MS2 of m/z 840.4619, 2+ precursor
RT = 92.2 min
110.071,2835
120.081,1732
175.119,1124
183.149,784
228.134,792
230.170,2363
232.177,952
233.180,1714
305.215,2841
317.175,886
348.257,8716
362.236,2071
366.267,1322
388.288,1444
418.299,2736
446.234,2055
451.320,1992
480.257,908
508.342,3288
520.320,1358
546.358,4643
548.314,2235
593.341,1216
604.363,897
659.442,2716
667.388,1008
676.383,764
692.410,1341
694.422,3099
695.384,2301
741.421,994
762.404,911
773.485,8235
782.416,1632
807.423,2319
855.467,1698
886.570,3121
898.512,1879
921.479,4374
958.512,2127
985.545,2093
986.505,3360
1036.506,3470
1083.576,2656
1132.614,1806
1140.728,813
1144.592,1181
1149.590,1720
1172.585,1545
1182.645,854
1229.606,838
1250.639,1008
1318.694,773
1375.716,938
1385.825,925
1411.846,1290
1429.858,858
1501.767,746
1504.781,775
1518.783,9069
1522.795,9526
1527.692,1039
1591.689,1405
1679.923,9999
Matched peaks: 451.320 (y1 +K[TMTpro]), 508.342 (y2 +G), 694.422 (y3 +W), 898.512 (y5 +GF), 985.545 (y6 +S), 1132.614 (y7 +F), 1318.694 (y8 +W), 362.236 (b1 +[TMTpro]-G), 548.314 (b2 +W), 695.384 (b3 +F), 782.416 (b4 +S), 986.505 (b6 +GF), 1172.585 (b7 +W), 1229.606 (b8 +G), 520.320 (a2), 667.388 (a3), 958.512 (a6), 1144.592 (a7), 1679.923 (prec), 120.081 (immonium F), 305.215 (tag ion)
Shortlist:
1. [TMTpro]-GWFSGFWGK[TMTpro], 99%
Modified residues: a TMTpro tag on the N-terminus and a TMTpro tag on K9; Molecular formula: C71[13C]14H116N14[15N]4O17; Monoisotopic mass: 1678.9117 Da; Precursor error: -1.5 ppm; Intensity explained: 33%; Bonds covered: 7 of 8; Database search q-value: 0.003; Organism: Rattus norvegicus; Observed mass: 1678.909 Da; Order taken from the database: G5-F6

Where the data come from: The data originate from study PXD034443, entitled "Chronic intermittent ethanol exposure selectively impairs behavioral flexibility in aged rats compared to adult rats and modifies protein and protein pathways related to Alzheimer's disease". Sampled organism(s): Rattus norvegicus. Sample conditions: material: hippocampus; time: aged (70 weeks old at start); tmt mix: ethanol gavage and water gavage rats; fraction: 6. The digesting enzyme was trypsin. Run on Q Exactive HF.